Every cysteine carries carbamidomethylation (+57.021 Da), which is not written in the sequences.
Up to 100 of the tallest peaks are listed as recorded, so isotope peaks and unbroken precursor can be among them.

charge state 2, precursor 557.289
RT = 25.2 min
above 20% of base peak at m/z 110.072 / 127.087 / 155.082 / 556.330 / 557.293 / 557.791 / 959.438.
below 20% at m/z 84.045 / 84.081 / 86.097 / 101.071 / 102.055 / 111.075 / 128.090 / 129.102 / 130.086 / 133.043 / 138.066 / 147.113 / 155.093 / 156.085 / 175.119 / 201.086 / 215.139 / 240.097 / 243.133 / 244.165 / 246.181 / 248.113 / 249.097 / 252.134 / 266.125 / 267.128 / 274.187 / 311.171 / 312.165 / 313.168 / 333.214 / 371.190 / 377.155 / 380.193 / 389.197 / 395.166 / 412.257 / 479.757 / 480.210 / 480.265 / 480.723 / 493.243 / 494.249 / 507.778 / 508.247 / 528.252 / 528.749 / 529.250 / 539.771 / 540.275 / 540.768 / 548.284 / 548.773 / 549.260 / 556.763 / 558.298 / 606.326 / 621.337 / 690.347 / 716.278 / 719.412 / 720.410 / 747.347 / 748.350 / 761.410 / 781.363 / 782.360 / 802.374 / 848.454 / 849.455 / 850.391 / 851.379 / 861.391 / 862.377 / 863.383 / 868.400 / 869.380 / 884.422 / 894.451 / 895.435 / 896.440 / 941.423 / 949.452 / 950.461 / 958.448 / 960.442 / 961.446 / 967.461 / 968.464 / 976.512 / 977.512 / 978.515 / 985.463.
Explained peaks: 84.045 is Imm-E-H2O, 84.081 is Imm-K-NH3, 86.097 is Imm-L/I, 101.071 is Imm-Q, 102.055 is Imm-E, 110.072 is Imm-H, 111.075 is Imm-H iso1, 129.102 is y1-H2O, 130.086 is y1-NH3, 133.043 is Imm-C(cam), 147.113 is y1, 246.181 is y2, 248.113 is b2-H2O, 249.097 is b2-NH3, 266.125 is b2, 267.128 is b2 iso1, 311.171 is b5 2+, 333.214 is y3, 371.190 is int. QEL, 377.155 is b3-H2O, 395.166 is b3, 479.757 is y8-H2O 2+, 493.243 is y4, 494.249 is y4 iso1, 508.247 is b4, 548.284 is p-H2O 2+, 548.773 is p-NH3 2+, 557.293 is p 2+, 557.791 is p 2+ iso1, 558.298 is p 2+ iso2, 606.326 is y5, 621.337 is b5, 719.412 is y6, 720.410 is y6 iso1, 781.363 is b6, 782.360 is b6 iso1, 848.454 is y7, 849.455 is y7 iso1, 850.391 is b7-H2O, 851.379 is b7-NH3, 868.400 is b7, 949.452 is b8-H2O, 950.461 is b8-H2O iso1, 967.461 is b8, 968.464 is b8 iso1, 976.512 is y8, 977.512 is y8 iso1, 978.515 is y8 iso2
Leading candidate: HQELLCSVK
Match probability: 0.99
PTMs: only the fixed ones
Theoretical neutral mass: 1112.5648 Da
Intensity explained: 58%
Order not fixed by the main ion series: none

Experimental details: The sample was taken from Homo sapiens. Sample conditions: strain: U2OS; treatment: hydroxyurea; time: 2 h; extract: His10-SUMO-2 conjugate purification (denaturing). Proteolysis: trypsin. Ions fragmented via HCD.